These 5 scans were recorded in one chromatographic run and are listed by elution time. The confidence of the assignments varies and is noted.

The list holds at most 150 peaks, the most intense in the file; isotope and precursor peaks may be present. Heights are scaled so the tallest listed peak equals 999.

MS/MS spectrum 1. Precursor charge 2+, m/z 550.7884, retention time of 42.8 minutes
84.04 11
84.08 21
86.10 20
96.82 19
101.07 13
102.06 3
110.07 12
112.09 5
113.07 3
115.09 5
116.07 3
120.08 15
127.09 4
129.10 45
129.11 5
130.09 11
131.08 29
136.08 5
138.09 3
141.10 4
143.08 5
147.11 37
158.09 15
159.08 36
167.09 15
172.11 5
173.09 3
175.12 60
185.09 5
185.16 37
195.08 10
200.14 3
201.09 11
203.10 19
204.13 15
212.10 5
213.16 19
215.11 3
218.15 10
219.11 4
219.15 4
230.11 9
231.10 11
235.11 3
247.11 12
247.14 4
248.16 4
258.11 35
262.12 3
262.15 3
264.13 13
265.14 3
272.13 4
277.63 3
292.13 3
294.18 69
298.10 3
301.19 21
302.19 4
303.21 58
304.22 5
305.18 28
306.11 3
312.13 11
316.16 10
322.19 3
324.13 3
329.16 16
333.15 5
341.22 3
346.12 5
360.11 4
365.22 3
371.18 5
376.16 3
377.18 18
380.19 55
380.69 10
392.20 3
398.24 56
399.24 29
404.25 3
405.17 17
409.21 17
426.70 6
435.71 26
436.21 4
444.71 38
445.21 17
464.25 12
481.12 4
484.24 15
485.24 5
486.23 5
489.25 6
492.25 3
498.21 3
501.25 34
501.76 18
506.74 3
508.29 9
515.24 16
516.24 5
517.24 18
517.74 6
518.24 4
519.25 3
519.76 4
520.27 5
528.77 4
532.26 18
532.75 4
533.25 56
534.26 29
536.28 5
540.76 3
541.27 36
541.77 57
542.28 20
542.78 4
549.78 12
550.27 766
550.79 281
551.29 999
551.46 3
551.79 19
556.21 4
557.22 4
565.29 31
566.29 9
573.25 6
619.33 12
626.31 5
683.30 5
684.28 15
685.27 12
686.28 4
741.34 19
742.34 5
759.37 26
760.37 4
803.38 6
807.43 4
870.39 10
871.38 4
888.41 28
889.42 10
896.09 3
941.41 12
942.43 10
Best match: VLEH(+57.02)TTTSR, 0.75; else something else, 0.25
Peaks accounted for: 84.04 [imm E-H2O]; 86.10 [imm L/I]; 102.06 [imm E]; 110.07 [imm H]; 112.09 [imm R-NH3]; 129.11 [imm R]; 158.09 [y1-NH3]; 175.12 [y1]; 185.16 [a2]; 213.16 [b2]; 262.15 [y2]; 371.18 [y6-H2O++]; 380.19 [y6++]; 380.69 [y6++ M+1]; 435.71 [y7-H2O++]; 436.21 [y7-H2O++ M+1]; 444.71 [y7++]; 445.21 [y7++ M+1]; 464.25 [y4]; 492.25 [y8-H2O++]; 501.25 [y8++]; 501.76 [y8++ M+1]; 508.29 [a4]; 536.28 [b4]; 550.79 [precursor++]; 565.29 [y5]; 566.29 [y5 M+1]; 759.37 [y6]; 760.37 [y6 M+1]; 888.41 [y7]; 889.42 [y7 M+1]

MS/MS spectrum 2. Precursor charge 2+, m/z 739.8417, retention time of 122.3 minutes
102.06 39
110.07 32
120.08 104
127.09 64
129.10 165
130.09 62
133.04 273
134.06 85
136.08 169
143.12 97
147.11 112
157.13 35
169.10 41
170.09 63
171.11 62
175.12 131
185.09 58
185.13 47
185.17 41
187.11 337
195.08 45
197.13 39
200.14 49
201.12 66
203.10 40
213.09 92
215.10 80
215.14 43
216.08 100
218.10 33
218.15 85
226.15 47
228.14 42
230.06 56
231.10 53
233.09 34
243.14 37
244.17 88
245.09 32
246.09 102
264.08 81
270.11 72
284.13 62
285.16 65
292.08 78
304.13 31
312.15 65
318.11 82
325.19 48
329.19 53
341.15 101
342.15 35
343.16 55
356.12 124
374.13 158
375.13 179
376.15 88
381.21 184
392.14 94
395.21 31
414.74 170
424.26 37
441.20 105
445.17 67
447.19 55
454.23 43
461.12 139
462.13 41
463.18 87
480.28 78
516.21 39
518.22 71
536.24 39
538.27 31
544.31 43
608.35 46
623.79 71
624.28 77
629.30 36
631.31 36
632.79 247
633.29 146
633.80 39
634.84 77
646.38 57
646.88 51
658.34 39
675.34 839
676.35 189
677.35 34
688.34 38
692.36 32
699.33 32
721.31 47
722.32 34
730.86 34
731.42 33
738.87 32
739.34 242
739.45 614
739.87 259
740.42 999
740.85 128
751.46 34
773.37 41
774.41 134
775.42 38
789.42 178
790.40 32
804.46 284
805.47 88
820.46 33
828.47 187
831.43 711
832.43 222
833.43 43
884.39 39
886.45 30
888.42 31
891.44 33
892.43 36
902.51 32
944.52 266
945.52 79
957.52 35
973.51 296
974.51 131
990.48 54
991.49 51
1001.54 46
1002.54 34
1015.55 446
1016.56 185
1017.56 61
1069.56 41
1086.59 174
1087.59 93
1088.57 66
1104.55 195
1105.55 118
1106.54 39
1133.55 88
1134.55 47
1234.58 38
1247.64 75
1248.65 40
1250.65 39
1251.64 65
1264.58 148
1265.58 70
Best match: DVC(+57.02)M(+15.99)H(+15.99)PVQVYAK, 0.65; else DVC(+57.02)MH(+15.99)P(+15.99)VQVYAK, 0.10; else something else, 0.25
Peaks accounted for (first sequence): 110.07 [imm H]; 129.10 [y1-H2O]; 130.09 [y1-NH3]; 133.04 [imm C(cam)]; 136.08 [imm Y]; 147.11 [y1]; 187.11 [a2]; 200.14 [y2-H2O]; 201.12 [y2-NH3]; 215.10 [b2]; 218.15 [y2]; 325.19 [int(PVQ)]; 375.13 [b3]; 381.21 [y3]; 424.26 [int(PVQV)]; 461.12 [int(C(+57.02)M(+15.99)H(+15.99))]; 480.28 [y4]; 624.28 [y10-NH3++]; 632.79 [y10++]; 633.29 [y10++ M+1]; 804.46 [y7]; 805.47 [y7 M+1]; 957.52 [y8]; 1104.55 [y9]; 1105.55 [y9 M+1]; 1264.58 [y10]; 1265.58 [y10 M+1]

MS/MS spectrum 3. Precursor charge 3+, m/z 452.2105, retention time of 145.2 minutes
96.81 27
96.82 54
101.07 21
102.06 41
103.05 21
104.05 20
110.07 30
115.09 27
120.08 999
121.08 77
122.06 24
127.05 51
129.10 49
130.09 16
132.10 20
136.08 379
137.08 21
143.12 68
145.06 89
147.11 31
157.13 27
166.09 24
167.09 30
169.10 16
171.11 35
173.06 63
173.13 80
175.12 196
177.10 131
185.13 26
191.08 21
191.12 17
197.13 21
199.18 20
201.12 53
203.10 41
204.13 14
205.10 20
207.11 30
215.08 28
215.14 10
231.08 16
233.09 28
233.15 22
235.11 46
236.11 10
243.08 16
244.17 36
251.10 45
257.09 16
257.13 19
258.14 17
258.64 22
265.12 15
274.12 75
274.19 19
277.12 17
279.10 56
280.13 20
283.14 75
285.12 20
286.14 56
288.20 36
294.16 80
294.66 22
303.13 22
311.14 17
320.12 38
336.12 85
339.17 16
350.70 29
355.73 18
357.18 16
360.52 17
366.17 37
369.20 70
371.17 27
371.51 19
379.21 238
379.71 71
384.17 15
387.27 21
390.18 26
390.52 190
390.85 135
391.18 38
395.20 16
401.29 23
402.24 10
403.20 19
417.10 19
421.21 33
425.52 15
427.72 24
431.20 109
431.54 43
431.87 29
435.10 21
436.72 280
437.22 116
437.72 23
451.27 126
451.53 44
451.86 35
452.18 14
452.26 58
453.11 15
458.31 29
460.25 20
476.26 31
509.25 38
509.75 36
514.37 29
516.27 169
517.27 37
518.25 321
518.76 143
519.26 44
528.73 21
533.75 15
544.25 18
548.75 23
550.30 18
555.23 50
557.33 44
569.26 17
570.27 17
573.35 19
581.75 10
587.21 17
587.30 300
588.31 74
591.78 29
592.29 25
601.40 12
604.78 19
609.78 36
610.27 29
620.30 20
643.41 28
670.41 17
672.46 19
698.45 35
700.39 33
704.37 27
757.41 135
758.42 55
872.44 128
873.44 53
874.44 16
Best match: DGFYDGLAFH(+57.02)R, 0.90
Molecular formula: C62H83N17O18
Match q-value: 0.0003
Peaks accounted for: 110.07 [imm H]; 120.08 [imm F]; 121.08 [imm F M+1]; 136.08 [imm Y]; 137.08 [imm Y M+1]; 143.12 [int(GL-CO)]; 145.06 [a2]; 157.13 [int(LA-CO)]; 171.11 [int(GL)]; 173.06 [b2]; 175.12 [y1]; 177.10 [int(GF-CO)]; 185.13 [int(LA)]; 205.10 [int(GF)]; 251.10 [int(YD-CO)]; 258.64 [y3++]; 279.10 [int(YD)]; 283.14 [int(FY-CO)]; 286.14 [int(DGL)]; 294.16 [y4++]; 311.14 [int(FY)]; 320.12 [b3]; 336.12 [int(YDG)]; 350.70 [y5++]; 357.18 [int(DGLA)]; 369.20 [y2]; 379.21 [y6++]; 379.71 [y6++ M+1]; 427.72 [y7-H2O++]; 436.72 [y7++]; 437.22 [y7++ M+1]; 437.72 [y7++ M+2]; 509.25 [y8-H2O++]; 509.75 [y8-H2O++ M+1]; 516.27 [y3]; 517.27 [y3 M+1]; 518.25 [y8++]; 518.76 [y8++ M+1]; 519.26 [y8++ M+2]; 570.27 [y4-NH3]; 581.75 [b10-H2O++]; 587.30 [y4]; 588.31 [y4 M+1]; 591.78 [y9++]; 620.30 [y10++]; 700.39 [y5]; 757.41 [y6]; 758.42 [y6 M+1]; 872.44 [y7]; 873.44 [y7 M+1]; 874.44 [y7 M+2]

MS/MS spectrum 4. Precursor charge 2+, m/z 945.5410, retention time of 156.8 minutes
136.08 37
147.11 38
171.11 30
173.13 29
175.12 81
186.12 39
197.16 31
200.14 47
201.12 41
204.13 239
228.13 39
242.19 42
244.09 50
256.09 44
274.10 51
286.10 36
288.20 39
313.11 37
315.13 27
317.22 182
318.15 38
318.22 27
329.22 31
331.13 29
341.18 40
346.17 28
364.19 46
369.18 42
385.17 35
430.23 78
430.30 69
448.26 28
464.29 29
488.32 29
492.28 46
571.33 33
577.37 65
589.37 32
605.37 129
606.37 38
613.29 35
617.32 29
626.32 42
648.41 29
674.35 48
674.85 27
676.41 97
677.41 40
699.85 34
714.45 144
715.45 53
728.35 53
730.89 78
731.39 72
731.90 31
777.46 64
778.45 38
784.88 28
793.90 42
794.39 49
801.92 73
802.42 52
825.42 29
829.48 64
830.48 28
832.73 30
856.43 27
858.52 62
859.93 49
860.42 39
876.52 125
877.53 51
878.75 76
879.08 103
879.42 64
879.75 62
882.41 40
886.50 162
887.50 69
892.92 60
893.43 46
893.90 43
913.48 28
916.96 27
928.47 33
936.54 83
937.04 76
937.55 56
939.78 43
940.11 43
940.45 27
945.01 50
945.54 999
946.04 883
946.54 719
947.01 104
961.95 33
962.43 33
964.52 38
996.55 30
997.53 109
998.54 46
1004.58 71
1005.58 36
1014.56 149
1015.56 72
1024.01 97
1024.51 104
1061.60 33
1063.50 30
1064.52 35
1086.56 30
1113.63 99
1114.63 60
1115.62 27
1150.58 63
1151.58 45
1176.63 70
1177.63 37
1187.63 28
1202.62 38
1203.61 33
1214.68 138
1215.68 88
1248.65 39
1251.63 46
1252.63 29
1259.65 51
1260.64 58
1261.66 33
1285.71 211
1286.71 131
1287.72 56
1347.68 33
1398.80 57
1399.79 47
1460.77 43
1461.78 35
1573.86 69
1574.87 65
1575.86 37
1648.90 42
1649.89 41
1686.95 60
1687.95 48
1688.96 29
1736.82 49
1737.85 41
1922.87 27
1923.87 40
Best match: KLSYIATVQGN(+0.98)GNLLIGK, 0.99
Molecular formula: C85H144N22O26
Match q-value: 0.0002
Peaks accounted for: 136.08 [imm Y]; 147.11 [y1]; 171.11 [int(IG)]; 173.13 [int(LS-CO)]; 186.12 [y2-H2O]; 200.14 [int(VQ-CO)]; 201.12 [int(LS)]; 204.13 [y2]; 228.13 [int(VQ)]; 242.19 [b2]; 317.22 [y3]; 318.22 [y3 M+1]; 329.22 [b3]; 346.17 [int(LSY-H2O)]; 364.19 [int(LSY)]; 430.30 [y4]; 464.29 [a4]; 492.28 [b4]; 577.37 [a5]; 605.37 [b5]; 606.37 [b5 M+1]; 617.32 [b12++]; 648.41 [a6]; 674.35 [b13++]; 674.85 [b13++ M+1]; 676.41 [b6]; 677.41 [b6 M+1]; 714.45 [y7]; 715.45 [y7 M+1]; 730.89 [b14++]; 731.39 [b14++ M+1]; 731.90 [b14++ M+2]; 777.46 [b7]; 829.48 [y8]; 830.48 [y8 M+1]; 858.52 [b8-H2O]; 876.52 [b8]; 877.53 [b8 M+1]; 886.50 [y9]; 887.50 [y9 M+1]; 936.54 [precursor-H2O++]; 937.04 [precursor-H2O++ M+1]; 937.55 [precursor-H2O++ M+2]; 945.54 [precursor++]; 946.04 [precursor++ M+1]; 946.54 [precursor++ M+2]; 997.53 [y10-NH3]; 998.54 [y10-NH3 M+1]; 1004.58 [b9]; 1005.58 [b9 M+1]; 1014.56 [y10]; 1015.56 [y10 M+1]; 1061.60 [b10]; 1113.63 [y11]; 1114.63 [y11 M+1]; 1115.62 [y11 M+2]; 1176.63 [b11]; 1177.63 [b11 M+1]; 1214.68 [y12]; 1215.68 [y12 M+1]; 1285.71 [y13]; 1286.71 [y13 M+1]; 1287.72 [y13 M+2]; 1347.68 [b13]; 1398.80 [y14]; 1399.79 [y14 M+1]; 1460.77 [b14]; 1461.78 [b14 M+1]; 1573.86 [b15]; 1574.87 [b15 M+1]; 1575.86 [b15 M+2]; 1648.90 [y16]; 1649.89 [y16 M+1]; 1686.95 [b16]; 1687.95 [b16 M+1]; 1688.96 [b16 M+2]

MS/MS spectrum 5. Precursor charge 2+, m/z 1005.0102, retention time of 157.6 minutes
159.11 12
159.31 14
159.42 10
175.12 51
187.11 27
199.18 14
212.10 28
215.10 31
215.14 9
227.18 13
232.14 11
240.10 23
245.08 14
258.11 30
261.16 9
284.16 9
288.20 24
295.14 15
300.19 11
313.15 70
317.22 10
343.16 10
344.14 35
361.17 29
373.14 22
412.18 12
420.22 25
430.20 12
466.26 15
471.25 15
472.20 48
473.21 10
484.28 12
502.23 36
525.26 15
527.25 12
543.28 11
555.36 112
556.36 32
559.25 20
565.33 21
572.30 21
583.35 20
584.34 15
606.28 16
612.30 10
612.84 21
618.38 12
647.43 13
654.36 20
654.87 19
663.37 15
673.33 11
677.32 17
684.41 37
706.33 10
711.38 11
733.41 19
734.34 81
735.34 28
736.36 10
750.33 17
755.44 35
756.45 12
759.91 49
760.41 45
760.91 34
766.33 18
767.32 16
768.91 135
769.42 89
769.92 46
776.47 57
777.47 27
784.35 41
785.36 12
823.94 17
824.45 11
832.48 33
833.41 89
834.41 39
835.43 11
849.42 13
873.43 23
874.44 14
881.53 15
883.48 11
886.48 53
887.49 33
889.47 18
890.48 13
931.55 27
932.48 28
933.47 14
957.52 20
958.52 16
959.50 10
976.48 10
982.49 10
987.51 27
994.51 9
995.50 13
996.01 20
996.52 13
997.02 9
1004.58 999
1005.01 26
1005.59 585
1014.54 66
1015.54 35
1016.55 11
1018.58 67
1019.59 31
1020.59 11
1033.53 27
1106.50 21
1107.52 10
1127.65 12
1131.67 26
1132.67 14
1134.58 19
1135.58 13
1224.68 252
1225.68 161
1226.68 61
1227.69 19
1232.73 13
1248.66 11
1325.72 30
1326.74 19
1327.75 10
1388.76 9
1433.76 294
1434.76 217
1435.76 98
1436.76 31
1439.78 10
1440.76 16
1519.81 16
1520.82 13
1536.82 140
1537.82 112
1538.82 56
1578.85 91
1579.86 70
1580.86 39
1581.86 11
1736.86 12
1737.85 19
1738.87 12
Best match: VDEQPNTPLGAMAEPAVIR with an M+1 precursor, 0.99
Molecular formula: C86H142N24O29S
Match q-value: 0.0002
Peaks accounted for: 175.12 [y1]; 187.11 [a2]; 212.10 [int(PN)]; 215.10 [b2]; 240.10 [int(EQ-H2O)]; 245.08 [int(DE)]; 258.11 [int(EQ)]; 288.20 [y2]; 295.14 [int(PNT-H2O)]; 313.15 [int(PNT)]; 344.14 [b3]; 373.14 [int(DEQ)]; 472.20 [b4]; 555.36 [y5]; 556.36 [y5 M+1]; 612.84 [y12++]; 654.36 [y13-H2O++]; 654.87 [y13-H2O++ M+1]; 663.37 [y13++]; 684.41 [y6]; 711.38 [y14-H2O++]; 755.44 [y7]; 756.45 [y7 M+1]; 759.91 [y15-H2O++]; 760.41 [y15-H2O++ M+1]; 760.91 [y15-H2O++ M+2]; 766.33 [b7-H2O]; 767.32 [b7-NH3]; 768.91 [y15++]; 769.42 [y15++ M+1]; 769.92 [y15++ M+2]; 784.35 [b7]; 785.36 [b7 M+1]; 823.94 [y16-H2O++]; 824.45 [y16-H2O++ M+1]; 886.48 [y8]; 887.49 [y8 M+1]; 957.52 [y9]; 958.52 [y9 M+1]; 976.48 [b9-H2O]; 995.50 [precursor-H2O++]; 996.01 [precursor-H2O++ M+1]; 996.52 [precursor-H2O++ M+2]; 997.02 [precursor-H2O++ M+3]; 1014.54 [y10]; 1015.54 [y10 M+1]; 1016.55 [y10 M+2]; 1224.68 [y12]; 1225.68 [y12 M+1]; 1226.68 [y12 M+2]; 1227.69 [y12 M+3]; 1325.72 [y13]; 1439.78 [y14]; 1519.81 [y15-NH3]; 1520.82 [y15-NH3 M+1]; 1536.82 [y15]; 1537.82 [y15 M+1]; 1538.82 [y15 M+2]

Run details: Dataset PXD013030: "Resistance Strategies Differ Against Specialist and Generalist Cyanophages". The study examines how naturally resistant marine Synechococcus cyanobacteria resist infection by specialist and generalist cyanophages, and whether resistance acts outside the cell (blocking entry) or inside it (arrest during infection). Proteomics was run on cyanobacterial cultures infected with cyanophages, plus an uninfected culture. The sample: organism: Synechococcus; treatment: uninfected. For digestion, trypsin was used. Instrument: Q Exactive (fragmentation by HCD).